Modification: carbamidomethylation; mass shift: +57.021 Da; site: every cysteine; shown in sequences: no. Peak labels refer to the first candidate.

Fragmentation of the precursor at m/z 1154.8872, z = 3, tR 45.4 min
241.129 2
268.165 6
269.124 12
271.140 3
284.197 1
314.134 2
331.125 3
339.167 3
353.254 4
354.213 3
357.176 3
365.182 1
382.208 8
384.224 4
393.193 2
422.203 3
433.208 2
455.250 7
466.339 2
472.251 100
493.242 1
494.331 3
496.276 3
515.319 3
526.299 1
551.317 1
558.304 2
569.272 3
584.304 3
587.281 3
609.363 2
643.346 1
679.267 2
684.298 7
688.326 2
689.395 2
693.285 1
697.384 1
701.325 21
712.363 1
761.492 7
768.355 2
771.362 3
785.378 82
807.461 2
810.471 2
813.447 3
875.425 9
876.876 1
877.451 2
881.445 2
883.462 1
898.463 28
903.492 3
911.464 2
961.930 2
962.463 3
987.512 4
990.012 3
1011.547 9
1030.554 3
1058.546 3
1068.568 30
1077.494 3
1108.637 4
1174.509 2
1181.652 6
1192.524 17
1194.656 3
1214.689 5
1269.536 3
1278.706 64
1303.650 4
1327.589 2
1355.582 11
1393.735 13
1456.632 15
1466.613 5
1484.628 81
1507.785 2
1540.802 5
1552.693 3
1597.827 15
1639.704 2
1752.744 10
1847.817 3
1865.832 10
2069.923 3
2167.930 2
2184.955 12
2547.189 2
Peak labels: 472.251: y4+ | 587.281: y5+ | 688.326: y6+ | 785.378: y7+ | 393.193: y7++ | 898.463: y8+ | 1011.547: y9+ | 1068.568: y10+ | 1181.652: y11+ | 1278.706: y12+ | 1393.735: y13+ | 1540.802: y14+ | 1597.827: y15+ | 990.012: y19++ | 331.125: b3+ | 693.285: b6+ | 962.463: b8+ | 1077.494: b9+ | 1192.524: b10+ | 1355.582: b11+ | 1484.628: b12+ | 1752.744: b15+ | 876.876: b15++ | 1865.832: b16+ | 961.930: b17++ | 2069.923: b18+ | 2184.955: b19+ | 569.272: y5-H2O+ | 768.355: y7-NH3+ | 881.445: y8-NH3+ | 1174.509: b10-H2O+ | 1466.613: b12-H2O+ | 1847.817: b16-H2O+ | 2167.930: b19-NH3+ | 2547.189: b23-H2O+ | 1327.589: a11+ | 1456.632: a12+ | 268.165: internal PLG | 269.124: internal PGN | 284.197: internal LGL | 314.134: internal PTD | 382.208: internal PGNL | 433.208: internal LGFD | 494.331: internal PLGLL
Peptide matches:
1. SQDFNTLRDDYEPGNLGFDPLGLLPTDPAER, probability 99%
Molecular formula: C152H228N40O53
Calculated mass: 3461.6375 Da
Mass error: +0.6 ppm
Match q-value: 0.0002
Protein match: Chlorophyll a-b binding protein, chloroplastic (LOC112292747, A9SNV6)
Residues: 172-202

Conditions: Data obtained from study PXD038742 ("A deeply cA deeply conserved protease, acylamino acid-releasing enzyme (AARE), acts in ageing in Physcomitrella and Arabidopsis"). Protonema extracts; anti-GFP (GFP-Trap) immunoprecipitation of Citrine-tagged AARE; SDS-PAGE band excision or on-bead trypsin digestion, C18 StageTips; nanoLC-MS/MS on Orbitrap Q Exactive Plus; Mascot and MaxQuant label-free quantification. Sample details: organism: Physcomitrella patens. The protease used was trypsin.